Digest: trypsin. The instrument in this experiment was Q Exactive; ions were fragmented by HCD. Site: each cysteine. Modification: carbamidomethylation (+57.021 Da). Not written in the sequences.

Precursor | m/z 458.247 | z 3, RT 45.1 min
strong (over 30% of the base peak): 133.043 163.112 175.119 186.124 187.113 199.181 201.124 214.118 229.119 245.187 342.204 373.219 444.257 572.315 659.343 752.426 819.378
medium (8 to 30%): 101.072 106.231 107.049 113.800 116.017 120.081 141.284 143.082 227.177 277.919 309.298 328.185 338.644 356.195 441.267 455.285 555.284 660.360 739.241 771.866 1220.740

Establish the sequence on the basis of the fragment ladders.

The precursor m/z of 458.247 at charge 3+ translates to a neutral mass of 1371.719 Da.

y ions read from the C-terminal end; the starting point is water plus a proton (19.018):
y1 175.119: +156.101 = R
y3 373.219: +198.100 = a gap consistent with P + T
y4 444.257: +71.038 = A
y5 572.315: +128.058 = Q
y6 659.343: +87.028 = S
y7 819.378: +160.035 = C(+57.02)
What is left from the last y ion to MH+: 553.35 = a stretch of undetermined residues

Starting from a proton (1.007), the b series reads from the N-terminus:
b2 227.177: +226.170 = perhaps L/I + L/I
b3 342.204: +115.027 = D
b4 455.285: +113.081 = L/I

Across the two ladders, b 455.285 to the complement of y 819.378: 99.07 = V

Together the steps give (226.170 Da)DLVCSQA(198.100 Da)R, with each open stretch written as its mass. Read L as L or I.

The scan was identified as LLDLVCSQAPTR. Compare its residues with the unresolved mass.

226.170: LL, 226.168 by calculation
198.100: PT, 198.100 by calculation
The whole peptide comes to 1371.718 Da, against 1371.719 measured.

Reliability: 0.99
Peak identities: 373.219 y3, 444.257 y4, 342.204 b3, 199.181 a2, 214.118 y4-NH3++, 229.119 int(LD), 133.043 imm. C(cam), 819.378 y7, 175.119 y1, 201.124 int(LD-CO), 659.343 y6, 187.113 y3++, 572.315 y5, 455.285 b4, 555.284 y5-NH3, 356.195 y3-NH3, 227.177 b2, 328.185 int(DLV), 101.072 imm. Q